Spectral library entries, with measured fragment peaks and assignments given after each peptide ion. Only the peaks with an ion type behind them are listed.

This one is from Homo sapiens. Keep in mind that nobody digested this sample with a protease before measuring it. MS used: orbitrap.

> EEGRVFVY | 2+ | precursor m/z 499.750
120.081 1000 [imm(F)]
136.076 934 [imm(Y)]
182.082 551 [y1]
219.150 69 [int VF-CO]
227.606 92 [b4-H2O++]
231.098 107 [a2]
241.083 55 [b2-H2O]
247.145 38 [int VF]
259.094 44 [b2]
263.142 29 [y2-H2O]
281.150 74 [y2]
313.199 16 [int GRV]
454.205 434 [b4-H2O]
460.268 44 [int GRVF]
472.217 150 [b4]
543.290 114 [a5]
553.274 495 [b5-H2O]
571.285 151 [b5]
690.359 406 [a6]
700.343 625 [b6-H2O]
718.353 423 [b6]
740.411 227 [y6]
789.427 425 [a7]
799.411 110 [b7-H2O]
817.424 83 [b7]
851.447 27 [y7-H2O]
869.455 108 [y7]
ID confidence: very strong, 99%

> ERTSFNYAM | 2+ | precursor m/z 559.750
87.056 39 [imm(N)]
104.053 111 [imm(M)]
120.081 80 [imm(F)]
136.076 812 [imm(Y)]
150.058 522 [y1]
189.087 29 [int TS]
207.113 50 [int SF-CO]
221.095 249 [y2]
235.108 55 [int SF]
262.118 32 [int FN]
359.172 23 [b6-H2O++]
368.174 52 [b6++]
476.712 45 [b8-NH3++]
621.297 93 [b5]
717.328 63 [b6-H2O]
718.318 33 [b6-NH3]
735.341 1000 [b6]
870.407 448 [a7]
898.404 967 [b7]
941.445 317 [a8]
969.441 394 [b8]
ID confidence: very strong, 99%

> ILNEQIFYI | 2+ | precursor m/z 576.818
84.045 37 [imm(E-H2O)]
86.097 1000 [imm(L/I)]
102.055 35 [imm(E)]
120.081 501 [imm(F)]
132.102 448 [y1]
136.076 939 [imm(Y)]
199.181 85 [a2]
227.176 60 [b2]
228.135 28 [int LN]
233.165 47 [int IF-CO]
242.151 34 [int QI]
244.093 46 [int NE]
258.109 20 [int EQ]
261.160 38 [int IF]
283.144 120 [int FY-CO]
295.166 316 [y2]
311.139 78 [int FY]
341.219 22 [b3]
353.183 25 [int EQI-H2O]
357.177 22 [int LNE]
371.193 24 [int EQI]
372.152 110 [int NEQ]
424.224 28 [y3-H2O]
470.262 36 [b4]
485.236 112 [int LNEQ]
581.296 58 [b5-NH3]
598.319 188 [b5]
694.380 84 [b6-NH3]
711.405 158 [b6]
841.444 96 [b7-NH3]
858.473 61 [b7]
ID confidence: very strong, 99%